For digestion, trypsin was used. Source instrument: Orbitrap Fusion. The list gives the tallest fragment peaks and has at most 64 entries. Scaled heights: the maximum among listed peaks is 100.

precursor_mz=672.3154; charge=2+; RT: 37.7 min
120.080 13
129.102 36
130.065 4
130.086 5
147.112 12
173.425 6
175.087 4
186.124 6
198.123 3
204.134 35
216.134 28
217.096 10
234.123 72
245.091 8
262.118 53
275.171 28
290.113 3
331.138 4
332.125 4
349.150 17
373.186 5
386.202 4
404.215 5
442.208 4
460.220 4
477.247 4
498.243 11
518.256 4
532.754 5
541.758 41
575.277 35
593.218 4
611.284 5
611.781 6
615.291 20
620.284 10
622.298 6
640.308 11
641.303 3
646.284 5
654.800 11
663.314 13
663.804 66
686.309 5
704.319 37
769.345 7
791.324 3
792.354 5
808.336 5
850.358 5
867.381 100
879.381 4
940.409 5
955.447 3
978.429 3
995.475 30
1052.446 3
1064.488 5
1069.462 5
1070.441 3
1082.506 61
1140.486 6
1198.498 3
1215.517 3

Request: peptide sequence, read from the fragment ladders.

The precursor at m/z 672.3154, charge 2+, has a neutral mass of 1342.616 Da.

From a start of water plus a proton (19.018), the y ions read from the C-terminal end:
y1 147.112: +128.094 = K
y2 204.134: +57.022 = G
y3 275.171: +71.037 = A
y4 404.215: +129.044 = E
y5 518.256: +114.041 = N
y6 575.277: +57.021 = G
y7 704.319: +129.042 = E
y8 867.381: +163.062 = Y
y9 995.475: +128.094 = K
y10 1082.506: +87.031 = S
From the final y ion to the whole peptide (MH+): 261.12 = possibly F + N

For the b series, read from the N-terminus and start from a proton (1.007):
b2 262.118: +261.111 = possibly F + N
b3 349.150: +87.032 = S
b4 477.247: +128.097 = K
b5 640.308: +163.061 = Y
b6 769.345: +129.037 = E
b8 940.409: +171.064 = possibly G + N
b9 1069.462: +129.053 = E
b10 1140.486: +71.024 = A
Final b -> MH+ less water: 185.13 = possibly G + K

Reading, N- to C-terminus: [261.111 Da]SKYEGNEAGK (unresolved stretches are given as masses).

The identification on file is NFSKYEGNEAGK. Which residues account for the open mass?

The gap of 261.111 is NF, calculated 261.111.
Total: 1342.615 Da calculated, 1342.616 Da from the precursor.

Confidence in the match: secure
Matched peaks:
immonium F: 120.080
y1-H2O: 129.102
y1-NH3: 130.086
y1: 147.112
y2-H2O: 186.124
internal SK-H2O: 198.123
y2: 204.134
internal SK: 216.134
a2: 234.123
b2-NH3: 245.091
b2: 262.118
y3: 275.171
b3-H2O: 331.138
b3-NH3: 332.125
b3: 349.150
y4-H2O: 386.202
y4: 404.215
b4-NH3: 460.220
b4: 477.247
y9²⁺: 498.243
y5: 518.256
y10-H2O²⁺: 532.754
y10²⁺: 541.758
y6: 575.277
y11²⁺: 615.291
b5-H2O: 622.298
b5: 640.308
precursor-H2O²⁺: 663.314
precursor-NH3²⁺: 663.804
y7-H2O: 686.309
y7: 704.319
b6: 769.345
y8-NH3: 850.358
y8: 867.381
b8: 940.409
y9: 995.475
y10-H2O: 1064.488
b9: 1069.462
y10: 1082.506
b10: 1140.486